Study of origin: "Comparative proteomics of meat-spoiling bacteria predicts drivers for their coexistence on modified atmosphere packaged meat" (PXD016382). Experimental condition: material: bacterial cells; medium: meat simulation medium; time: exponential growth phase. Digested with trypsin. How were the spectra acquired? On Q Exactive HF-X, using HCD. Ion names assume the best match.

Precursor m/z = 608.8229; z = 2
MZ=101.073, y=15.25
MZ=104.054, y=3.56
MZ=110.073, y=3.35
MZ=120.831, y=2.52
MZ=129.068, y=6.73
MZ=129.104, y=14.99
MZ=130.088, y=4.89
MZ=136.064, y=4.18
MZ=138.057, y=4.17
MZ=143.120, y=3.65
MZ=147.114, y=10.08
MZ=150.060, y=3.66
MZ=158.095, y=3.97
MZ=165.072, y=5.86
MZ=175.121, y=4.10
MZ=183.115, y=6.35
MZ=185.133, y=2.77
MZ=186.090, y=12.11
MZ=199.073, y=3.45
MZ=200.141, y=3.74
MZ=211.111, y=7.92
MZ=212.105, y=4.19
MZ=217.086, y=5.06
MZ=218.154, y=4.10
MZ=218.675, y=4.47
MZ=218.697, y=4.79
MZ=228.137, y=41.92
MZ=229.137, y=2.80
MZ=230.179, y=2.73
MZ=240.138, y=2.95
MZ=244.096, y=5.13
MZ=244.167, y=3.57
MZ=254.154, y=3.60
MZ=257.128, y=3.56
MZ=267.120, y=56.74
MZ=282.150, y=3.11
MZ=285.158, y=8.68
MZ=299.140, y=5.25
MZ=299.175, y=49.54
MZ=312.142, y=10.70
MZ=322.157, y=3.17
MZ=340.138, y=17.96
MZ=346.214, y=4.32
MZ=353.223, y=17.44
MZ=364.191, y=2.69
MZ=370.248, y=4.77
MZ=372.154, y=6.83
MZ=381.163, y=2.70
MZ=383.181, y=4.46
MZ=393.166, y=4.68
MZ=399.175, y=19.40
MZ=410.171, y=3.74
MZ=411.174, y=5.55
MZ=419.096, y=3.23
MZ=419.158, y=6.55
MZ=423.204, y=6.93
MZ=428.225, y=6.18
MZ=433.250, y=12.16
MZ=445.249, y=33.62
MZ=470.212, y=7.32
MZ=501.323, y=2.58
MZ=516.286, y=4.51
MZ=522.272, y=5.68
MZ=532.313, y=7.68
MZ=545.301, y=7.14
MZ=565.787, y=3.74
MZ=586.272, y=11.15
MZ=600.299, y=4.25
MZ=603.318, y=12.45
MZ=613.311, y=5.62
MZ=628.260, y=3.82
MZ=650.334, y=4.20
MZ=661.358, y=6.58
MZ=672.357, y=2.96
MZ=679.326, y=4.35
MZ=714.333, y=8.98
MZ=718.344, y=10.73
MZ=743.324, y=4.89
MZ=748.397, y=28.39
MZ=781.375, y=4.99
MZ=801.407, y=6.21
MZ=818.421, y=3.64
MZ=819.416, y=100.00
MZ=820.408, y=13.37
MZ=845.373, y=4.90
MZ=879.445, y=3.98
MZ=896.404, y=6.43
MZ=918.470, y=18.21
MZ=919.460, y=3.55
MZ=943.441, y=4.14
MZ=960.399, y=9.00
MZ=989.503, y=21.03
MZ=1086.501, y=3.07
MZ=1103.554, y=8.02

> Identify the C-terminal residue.
K = lysine.

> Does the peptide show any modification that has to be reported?
Yes: deamidation on N6.

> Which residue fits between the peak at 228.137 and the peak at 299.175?
Delta = 71.038; match: alanine (A) (residue mass 71.037).

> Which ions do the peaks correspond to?
| m/z | ion |
|---|---|
| 147.114 | y1 |
| 445.249 | y4 |
| 516.286 | y5 |
| 603.318 | y6 |
| 718.344 | y7 |
| 918.470 | y9 |
| 989.503 | y10 |
| 1103.554 | y11 |
| 228.137 | b2 |
| 299.175 | b3 |
| 129.104 | y1-18 |
| 130.088 | y1-17 |
| 428.225 | y4-17 |
| 211.111 | b2-17 |
| 282.150 | b3-17 |
| 200.141 | a2 |
| 600.299 | parent-17(2+) |
| 285.158 | internal-NAV |
| 299.140 | internal-PNS |

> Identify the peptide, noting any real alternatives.
INAVTN[+0.9840]SAPNSK
Assignment confidence: 0.99

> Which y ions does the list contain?
y1, y4, y5, y6, y7, y9, y10 and y11.

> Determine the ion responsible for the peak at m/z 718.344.
The m/z 718.344 peak is y7, meaning the last 7 residues (NSAPNSK), charge 1+.

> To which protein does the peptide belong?
D-alanine--D-alanyl carrier protein ligase (dltA, A0A1D2LZF9, Brochothrix thermosphacta), residues 7 to 18.